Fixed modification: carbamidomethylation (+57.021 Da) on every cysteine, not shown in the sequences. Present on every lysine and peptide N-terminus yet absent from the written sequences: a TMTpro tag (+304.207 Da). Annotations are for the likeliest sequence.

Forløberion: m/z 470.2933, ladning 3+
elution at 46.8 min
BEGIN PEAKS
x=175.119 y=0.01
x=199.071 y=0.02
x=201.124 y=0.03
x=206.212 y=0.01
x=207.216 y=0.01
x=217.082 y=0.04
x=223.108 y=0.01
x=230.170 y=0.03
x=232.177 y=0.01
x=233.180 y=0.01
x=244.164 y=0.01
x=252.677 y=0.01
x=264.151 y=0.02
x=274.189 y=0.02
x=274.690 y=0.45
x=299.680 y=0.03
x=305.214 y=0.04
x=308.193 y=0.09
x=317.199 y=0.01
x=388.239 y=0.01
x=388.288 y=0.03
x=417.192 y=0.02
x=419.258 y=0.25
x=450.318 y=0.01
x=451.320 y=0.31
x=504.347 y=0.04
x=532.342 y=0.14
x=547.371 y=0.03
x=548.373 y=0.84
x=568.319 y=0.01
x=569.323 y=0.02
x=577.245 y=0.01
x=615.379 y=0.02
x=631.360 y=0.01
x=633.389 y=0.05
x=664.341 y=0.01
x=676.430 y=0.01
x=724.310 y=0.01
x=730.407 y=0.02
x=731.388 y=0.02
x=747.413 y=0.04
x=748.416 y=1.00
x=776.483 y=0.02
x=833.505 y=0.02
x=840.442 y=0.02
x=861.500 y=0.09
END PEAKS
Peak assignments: 451.320 (y1) | 548.373 (y2) | 274.690 (y2^2) | 776.483 (y4) | 419.258 (b1) | 532.342 (b2) | 633.389 (b3) | 748.416 (b4) | 861.500 (b5) | 615.379 (b3-H2O) | 730.407 (b4-H2O) | 731.388 (b4-NH3) | 504.347 (a2) | 833.505 (a5) | 199.071 (int TD-H2O) | 217.082 (int TD) | 305.214 (tag ion)
Call: NITDIPK
Conf.: 98%
Modifications: only the fixed ones | Elemental formula: C51[13C]14H111N11[15N]4O18 | Monoisotopic mass: 1407.8583 Da | Backbone bonds with an ion: 6 of 6 | Protein match: NADH dehydrogenase [ubiquinone] 1 alpha subcomplex assembly factor 4 (Ndufaf4, Q9D1H6) | Residues: 103-109 | Measured neutral mass: 1407.858 Da | Order taken from the database: none

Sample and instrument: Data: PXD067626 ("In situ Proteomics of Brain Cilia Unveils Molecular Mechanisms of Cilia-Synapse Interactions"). Sample from Mus musculus. Sample details: extract: streptavidin-enriched biotinylated proteins; fraction: fraction 6. The peptides come from proteins digested with trypsin. Fragmentation was done with HCD.